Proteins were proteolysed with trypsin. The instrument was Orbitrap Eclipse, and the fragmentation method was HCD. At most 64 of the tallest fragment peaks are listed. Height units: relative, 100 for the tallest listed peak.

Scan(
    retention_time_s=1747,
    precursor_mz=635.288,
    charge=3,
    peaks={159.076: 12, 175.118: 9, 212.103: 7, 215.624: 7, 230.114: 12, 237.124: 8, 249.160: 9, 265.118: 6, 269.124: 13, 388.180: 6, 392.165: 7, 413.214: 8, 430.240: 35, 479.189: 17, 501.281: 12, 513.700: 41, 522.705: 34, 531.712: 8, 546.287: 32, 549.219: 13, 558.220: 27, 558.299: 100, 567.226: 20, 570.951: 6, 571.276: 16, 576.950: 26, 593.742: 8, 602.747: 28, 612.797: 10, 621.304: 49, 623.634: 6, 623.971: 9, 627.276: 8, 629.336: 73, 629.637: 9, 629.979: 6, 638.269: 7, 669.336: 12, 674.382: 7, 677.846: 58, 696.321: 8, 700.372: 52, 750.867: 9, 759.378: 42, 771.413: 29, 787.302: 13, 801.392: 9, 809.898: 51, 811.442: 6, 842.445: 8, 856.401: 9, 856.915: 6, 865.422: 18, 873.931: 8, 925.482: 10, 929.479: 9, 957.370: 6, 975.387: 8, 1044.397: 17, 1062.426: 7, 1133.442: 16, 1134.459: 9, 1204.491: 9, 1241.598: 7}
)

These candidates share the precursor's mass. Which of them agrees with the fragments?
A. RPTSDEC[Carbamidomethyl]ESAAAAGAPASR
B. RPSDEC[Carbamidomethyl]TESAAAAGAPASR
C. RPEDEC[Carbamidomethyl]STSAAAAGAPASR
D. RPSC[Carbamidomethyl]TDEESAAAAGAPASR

Best fit: C
b and y ions matched to peaks: 18 for A, 18 for B, 20 for C and 18 for D.

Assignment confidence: confident
Fragment annotation:
175.118 y1
430.240 y4
215.624 y4(2+)
501.281 y5
558.299 y6
629.336 y7
700.372 y8
771.413 y9
842.445 y10
929.479 y11
627.276 b5
787.302 b6
975.387 b8
1062.426 b9
531.712 b9(2+)
1133.442 b10
567.226 b10(2+)
1204.491 b11
602.747 b11(2+)
638.269 b12(2+)
413.214 y4-NH3
957.370 b8-H2O
479.189 b8-H2O(2+)
1044.397 b9-H2O
522.705 b9-H2O(2+)
558.220 b10-H2O(2+)
593.742 b11-H2O(2+)
159.076 int(SA)
212.103 int(SAA-H2O)
230.114 int(SAA)